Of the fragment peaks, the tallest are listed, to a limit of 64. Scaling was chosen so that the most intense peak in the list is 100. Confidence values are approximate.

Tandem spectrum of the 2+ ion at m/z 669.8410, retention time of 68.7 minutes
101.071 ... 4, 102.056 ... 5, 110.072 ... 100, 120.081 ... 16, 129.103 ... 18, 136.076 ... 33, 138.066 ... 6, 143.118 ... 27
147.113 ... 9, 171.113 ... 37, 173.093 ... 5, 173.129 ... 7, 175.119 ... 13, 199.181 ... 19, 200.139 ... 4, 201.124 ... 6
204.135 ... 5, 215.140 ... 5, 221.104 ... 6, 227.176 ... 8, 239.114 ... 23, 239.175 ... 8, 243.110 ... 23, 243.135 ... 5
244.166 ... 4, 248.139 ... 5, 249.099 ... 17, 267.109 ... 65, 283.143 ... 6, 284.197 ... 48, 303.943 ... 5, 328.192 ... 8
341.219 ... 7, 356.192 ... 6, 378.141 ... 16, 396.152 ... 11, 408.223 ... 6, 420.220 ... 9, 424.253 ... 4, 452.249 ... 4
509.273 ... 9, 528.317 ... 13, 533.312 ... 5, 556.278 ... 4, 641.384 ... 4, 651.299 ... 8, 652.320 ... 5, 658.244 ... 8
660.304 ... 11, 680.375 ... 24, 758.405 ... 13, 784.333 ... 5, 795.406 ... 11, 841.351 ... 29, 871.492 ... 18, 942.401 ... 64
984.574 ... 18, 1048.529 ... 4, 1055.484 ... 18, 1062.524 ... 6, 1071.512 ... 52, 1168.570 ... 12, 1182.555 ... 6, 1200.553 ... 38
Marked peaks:
- 120.08: immonium F
- 129.10: y1-H2O
- 143.12: a2
- 147.11: y1
- 171.11: b2
- 204.14: y2
- 284.20: b3
- 408.22: y4
- 509.27: y5
- 784.33: y7
- 841.35: y8
- 942.40: y9
- 1055.48: y10
- 1168.57: y11
Peptide: AVLITGC(+57.02)DTGFGK
Assignment confidence: 0.99
Monoisotopic mass: 1337.6649 Da | Precursor mass error: +1.9 ppm | Intensity explained: 30% | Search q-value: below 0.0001 | Protein: 11-beta-hydroxysteroid dehydrogenase type 2 (Hsd11b2, P51661) | Species: Mus musculus | Neutral mass: 1337.667 Da
Apparently also in the isolation window: HEEFDFISGTR/2 at m/z 669.31, with y1 175.12, b2 267.11, b3 396.15, y4 420.22, b5 658.24, y6 680.38, y7 795.41, y9 1071.51, y10 1200.55

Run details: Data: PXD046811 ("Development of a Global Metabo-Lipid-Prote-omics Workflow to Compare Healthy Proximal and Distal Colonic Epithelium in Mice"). Organism of origin: Mus musculus. Experimental condition: genotype: wild type; health: healthy. The proteins underwent trypsin digestion. Fragmentation: HCD; instrument: Q Exactive HF-X.